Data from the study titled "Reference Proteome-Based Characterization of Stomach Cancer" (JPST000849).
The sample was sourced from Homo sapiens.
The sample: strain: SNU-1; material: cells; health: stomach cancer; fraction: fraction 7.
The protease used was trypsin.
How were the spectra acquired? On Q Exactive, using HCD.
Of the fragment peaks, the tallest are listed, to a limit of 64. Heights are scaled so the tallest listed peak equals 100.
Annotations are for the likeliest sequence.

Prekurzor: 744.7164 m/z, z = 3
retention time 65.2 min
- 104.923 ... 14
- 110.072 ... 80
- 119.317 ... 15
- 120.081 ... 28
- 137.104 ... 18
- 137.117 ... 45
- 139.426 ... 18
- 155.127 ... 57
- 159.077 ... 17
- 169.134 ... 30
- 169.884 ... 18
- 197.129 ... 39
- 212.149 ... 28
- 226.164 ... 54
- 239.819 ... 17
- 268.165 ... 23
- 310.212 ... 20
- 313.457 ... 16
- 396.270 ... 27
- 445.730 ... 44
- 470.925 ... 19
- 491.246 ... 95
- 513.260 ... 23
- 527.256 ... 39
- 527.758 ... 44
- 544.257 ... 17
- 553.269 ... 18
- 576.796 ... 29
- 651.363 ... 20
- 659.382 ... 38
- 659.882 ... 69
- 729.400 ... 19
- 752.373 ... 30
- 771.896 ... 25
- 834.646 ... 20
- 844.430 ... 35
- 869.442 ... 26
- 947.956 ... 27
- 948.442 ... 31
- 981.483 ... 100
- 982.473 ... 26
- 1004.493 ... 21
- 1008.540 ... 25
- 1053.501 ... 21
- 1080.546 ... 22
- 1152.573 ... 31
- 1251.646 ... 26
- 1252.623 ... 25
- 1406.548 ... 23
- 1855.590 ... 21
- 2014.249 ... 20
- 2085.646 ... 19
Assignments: y1+ at 155.127, y2+ at 226.164, y4+ at 396.270, y7+ at 729.400, y8+ at 844.430, y9+ at 981.483, y9++ at 491.246, y10+ at 1080.546, y14++ at 771.896, b2+ at 159.077, b6+ at 553.269, b9++ at 445.730, b10+ at 1053.501, b10++ at 527.256, b11+ at 1152.573, b11++ at 576.796, b12+ at 1251.646, b14++ at 752.373, y1-H2O+ at 137.117, immonium H at 110.072, immonium F at 120.081, b10++ 13C at 527.758
Possible sequences:
* TGISHGHTVYVVHDGFEGLAK[Label:13C(6)15N(2)]	99%
Calculated monoisotopic mass: 2231.1215 Da
Share of listed intensity explained: 55%
Bonds covered: 12 of 20
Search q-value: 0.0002
Protein match: ATP-dependent 6-phosphofructokinase, liver type (PFKL, P17858)
Protein positions: 424-444
Taxon: Homo sapiens
Precursor neutral mass: 2231.127 Da
Order not shown by the fragments: T1-G2, I3-G6, T8-V9, G15-E17, G18-L19